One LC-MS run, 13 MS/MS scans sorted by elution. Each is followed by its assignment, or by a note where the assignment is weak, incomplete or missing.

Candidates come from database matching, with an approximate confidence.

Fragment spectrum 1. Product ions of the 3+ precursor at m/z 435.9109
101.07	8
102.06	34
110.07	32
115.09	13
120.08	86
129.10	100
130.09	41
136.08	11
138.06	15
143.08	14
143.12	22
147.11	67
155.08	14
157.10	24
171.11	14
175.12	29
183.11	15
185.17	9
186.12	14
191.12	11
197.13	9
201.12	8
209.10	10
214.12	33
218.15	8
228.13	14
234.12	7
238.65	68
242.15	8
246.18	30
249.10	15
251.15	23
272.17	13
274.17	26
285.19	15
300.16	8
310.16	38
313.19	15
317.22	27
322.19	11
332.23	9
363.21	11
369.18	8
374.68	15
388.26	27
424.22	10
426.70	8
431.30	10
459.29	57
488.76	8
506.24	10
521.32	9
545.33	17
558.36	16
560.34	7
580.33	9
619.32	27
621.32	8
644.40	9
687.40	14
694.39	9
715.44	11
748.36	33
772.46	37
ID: VVDLAAFMAAKGL
Reliability: low
Peak labels: 120.08 -> imm(F) | 171.11 -> y2-H2O | 317.22 -> y3 | 388.26 -> y4 | 459.29 -> y5

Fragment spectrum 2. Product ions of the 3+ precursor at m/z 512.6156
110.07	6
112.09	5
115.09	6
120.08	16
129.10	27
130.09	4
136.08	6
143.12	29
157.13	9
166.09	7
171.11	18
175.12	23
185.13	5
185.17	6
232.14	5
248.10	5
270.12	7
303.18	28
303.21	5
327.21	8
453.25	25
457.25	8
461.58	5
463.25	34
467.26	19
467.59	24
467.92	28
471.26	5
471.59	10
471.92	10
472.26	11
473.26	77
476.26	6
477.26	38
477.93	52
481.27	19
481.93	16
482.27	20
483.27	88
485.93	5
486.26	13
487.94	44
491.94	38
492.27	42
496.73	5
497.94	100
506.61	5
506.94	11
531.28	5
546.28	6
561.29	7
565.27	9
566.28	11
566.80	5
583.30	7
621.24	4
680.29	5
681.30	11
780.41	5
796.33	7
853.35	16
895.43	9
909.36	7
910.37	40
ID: no reliable match

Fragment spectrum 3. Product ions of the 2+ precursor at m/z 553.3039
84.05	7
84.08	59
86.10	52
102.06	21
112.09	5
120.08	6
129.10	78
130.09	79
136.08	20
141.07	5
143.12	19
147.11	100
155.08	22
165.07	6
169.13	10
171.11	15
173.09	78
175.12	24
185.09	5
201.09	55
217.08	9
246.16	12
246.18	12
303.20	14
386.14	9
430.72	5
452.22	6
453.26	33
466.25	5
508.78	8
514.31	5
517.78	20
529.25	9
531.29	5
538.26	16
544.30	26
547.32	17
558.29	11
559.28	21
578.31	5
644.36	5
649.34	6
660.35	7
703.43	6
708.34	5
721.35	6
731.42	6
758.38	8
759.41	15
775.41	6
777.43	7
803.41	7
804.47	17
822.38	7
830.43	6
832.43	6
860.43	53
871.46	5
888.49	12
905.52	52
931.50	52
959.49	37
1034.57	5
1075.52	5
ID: unknown

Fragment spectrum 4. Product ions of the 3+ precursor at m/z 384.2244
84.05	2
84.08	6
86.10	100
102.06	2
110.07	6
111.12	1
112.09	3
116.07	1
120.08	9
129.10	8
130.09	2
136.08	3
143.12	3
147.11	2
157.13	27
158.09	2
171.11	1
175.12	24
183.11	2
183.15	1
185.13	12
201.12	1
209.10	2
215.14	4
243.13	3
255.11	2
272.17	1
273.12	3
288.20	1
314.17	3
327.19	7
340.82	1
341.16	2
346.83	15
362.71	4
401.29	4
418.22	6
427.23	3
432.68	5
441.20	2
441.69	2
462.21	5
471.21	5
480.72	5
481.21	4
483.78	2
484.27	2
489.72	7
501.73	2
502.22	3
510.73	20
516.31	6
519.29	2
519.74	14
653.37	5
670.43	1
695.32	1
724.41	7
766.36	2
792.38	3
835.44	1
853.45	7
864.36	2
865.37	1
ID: no confident match

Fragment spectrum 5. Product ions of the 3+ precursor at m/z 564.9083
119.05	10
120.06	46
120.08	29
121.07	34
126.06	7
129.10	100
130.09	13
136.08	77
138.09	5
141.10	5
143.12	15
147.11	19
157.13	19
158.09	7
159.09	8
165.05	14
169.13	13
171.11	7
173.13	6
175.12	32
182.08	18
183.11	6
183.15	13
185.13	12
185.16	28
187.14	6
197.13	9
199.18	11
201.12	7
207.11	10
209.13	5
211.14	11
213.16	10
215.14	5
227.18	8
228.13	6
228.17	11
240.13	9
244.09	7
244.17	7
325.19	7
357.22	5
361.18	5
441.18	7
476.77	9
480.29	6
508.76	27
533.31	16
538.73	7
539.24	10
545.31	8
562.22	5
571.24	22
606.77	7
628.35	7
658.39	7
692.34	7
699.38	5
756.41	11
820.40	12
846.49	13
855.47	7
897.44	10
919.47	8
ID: no confident match

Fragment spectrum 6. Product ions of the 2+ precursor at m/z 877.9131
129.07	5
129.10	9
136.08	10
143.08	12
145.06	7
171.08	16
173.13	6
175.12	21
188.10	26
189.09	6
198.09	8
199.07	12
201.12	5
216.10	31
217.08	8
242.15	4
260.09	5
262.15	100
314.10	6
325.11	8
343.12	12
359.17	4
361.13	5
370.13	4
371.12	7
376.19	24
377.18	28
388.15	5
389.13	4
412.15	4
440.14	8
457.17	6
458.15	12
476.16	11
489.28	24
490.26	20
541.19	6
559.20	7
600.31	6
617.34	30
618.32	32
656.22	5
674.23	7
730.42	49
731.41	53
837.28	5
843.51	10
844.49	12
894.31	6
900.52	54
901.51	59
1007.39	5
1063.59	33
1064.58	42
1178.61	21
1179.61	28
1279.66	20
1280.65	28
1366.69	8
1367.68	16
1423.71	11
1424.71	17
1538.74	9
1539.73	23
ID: unidentified

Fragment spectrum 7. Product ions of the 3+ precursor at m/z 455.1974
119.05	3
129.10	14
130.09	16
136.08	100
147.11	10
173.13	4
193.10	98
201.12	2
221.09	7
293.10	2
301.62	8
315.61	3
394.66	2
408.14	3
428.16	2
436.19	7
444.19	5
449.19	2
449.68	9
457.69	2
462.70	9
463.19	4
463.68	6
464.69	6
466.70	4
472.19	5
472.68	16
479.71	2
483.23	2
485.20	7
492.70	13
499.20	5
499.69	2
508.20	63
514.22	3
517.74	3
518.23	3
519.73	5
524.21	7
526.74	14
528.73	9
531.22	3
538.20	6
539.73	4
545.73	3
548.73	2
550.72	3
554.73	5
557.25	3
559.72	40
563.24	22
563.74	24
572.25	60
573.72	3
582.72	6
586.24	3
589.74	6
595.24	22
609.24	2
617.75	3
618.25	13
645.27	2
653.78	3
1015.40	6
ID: unidentified

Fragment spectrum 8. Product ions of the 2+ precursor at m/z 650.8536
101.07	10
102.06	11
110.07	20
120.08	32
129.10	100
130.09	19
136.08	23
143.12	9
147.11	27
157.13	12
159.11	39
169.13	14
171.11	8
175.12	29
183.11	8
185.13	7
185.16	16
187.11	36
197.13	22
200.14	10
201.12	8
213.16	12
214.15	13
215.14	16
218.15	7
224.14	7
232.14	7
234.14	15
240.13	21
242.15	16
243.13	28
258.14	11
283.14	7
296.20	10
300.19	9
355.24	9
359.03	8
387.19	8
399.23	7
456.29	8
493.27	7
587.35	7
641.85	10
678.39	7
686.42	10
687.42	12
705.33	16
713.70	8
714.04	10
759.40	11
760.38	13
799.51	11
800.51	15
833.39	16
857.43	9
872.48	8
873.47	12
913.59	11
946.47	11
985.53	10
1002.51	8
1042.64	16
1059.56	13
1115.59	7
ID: QLLIQGWSAER
Reliability: high
Residues whose order the peaks leave open: Q1-L2, G6-E10
Peak labels: 101.07 -> a1 | 102.06 -> imm(E) | 175.12 -> y1 | 214.15 -> a2 | 224.14 -> b2-H2O | 242.15 -> b2 | 355.24 -> b3 | 641.85 -> prec-H2O^2 | 705.33 -> y6 | 833.39 -> y7 | 946.47 -> y8 | 1059.56 -> y9

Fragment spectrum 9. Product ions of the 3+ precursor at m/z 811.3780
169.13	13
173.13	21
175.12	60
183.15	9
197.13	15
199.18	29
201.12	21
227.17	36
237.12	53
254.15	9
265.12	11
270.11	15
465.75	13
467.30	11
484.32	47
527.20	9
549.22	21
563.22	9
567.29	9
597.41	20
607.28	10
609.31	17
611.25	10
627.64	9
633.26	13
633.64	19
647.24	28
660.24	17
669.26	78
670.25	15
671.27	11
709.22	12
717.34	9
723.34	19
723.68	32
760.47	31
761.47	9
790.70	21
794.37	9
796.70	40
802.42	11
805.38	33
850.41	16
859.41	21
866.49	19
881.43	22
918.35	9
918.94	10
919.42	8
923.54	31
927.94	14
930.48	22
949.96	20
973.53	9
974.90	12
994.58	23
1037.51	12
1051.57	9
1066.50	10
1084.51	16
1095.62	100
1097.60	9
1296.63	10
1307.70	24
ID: unassigned

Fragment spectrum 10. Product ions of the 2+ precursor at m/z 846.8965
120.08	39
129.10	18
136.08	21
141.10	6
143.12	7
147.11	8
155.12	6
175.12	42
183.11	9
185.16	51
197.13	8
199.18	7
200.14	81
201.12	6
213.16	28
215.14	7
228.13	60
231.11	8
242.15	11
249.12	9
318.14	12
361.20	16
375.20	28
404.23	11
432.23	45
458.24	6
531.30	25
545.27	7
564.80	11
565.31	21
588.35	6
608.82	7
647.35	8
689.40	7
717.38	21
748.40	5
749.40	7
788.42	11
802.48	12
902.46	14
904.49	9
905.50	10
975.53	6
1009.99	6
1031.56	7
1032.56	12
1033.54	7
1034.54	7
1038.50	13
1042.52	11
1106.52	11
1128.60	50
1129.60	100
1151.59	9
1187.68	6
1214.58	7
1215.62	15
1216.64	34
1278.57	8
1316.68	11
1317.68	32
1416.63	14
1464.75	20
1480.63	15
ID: no confident match
Some peaks fit a peptide that may have been co-isolated: NIFTSPGGDLTAITGAR, 2+, precursor 845.94. Ions: 175.12 -> y1 | 228.13 -> b2 | 375.20 -> b3 | 404.23 -> y4 | 588.35 -> y6 | 689.40 -> y7 | 802.48 -> y8 | 1128.60 -> y12 | 1316.68 -> y14

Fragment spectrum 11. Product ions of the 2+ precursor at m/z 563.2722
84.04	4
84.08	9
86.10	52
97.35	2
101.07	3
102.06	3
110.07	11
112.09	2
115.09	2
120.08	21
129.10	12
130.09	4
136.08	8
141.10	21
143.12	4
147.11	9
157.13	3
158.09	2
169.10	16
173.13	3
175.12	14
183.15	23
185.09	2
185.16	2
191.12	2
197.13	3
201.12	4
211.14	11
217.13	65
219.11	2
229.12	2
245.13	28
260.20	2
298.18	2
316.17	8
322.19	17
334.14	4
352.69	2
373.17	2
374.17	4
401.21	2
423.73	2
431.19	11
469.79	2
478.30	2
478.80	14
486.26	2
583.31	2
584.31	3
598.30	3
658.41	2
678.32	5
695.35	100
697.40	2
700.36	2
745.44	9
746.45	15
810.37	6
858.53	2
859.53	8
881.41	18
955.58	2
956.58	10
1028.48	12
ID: no reliable match

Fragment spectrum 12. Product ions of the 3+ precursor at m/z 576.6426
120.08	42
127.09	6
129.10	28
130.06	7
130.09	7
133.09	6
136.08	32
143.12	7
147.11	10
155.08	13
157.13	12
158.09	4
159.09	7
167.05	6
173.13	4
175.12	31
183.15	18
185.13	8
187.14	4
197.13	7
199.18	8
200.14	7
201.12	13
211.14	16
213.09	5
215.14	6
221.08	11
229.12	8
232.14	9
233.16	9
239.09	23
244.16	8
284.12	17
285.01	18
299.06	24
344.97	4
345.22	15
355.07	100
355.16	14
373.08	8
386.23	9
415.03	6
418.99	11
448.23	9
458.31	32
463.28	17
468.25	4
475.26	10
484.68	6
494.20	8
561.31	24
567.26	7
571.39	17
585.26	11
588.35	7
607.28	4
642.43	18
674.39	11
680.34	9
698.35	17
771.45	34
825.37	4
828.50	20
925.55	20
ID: unidentified

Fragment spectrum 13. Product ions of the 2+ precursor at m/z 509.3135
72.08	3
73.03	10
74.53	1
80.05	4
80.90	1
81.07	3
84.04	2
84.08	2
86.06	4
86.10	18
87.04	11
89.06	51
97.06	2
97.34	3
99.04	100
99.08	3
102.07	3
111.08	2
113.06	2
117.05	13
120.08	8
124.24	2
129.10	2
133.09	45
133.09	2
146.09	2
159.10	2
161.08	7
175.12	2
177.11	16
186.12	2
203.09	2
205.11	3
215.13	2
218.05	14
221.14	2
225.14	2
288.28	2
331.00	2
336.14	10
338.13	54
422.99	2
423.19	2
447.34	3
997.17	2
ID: no confident match

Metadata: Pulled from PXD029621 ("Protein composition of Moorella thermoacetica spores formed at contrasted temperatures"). Organism(s): Moorella thermoacetica ATCC 39073. The sample: strain: ATCC 39073; material: spores; treatment: sporulation at 55 °C; medium: meat liver agar; extract: total spore protein extract. Protease for the digest: trypsin. Acquired on Exactive Plus with HCD.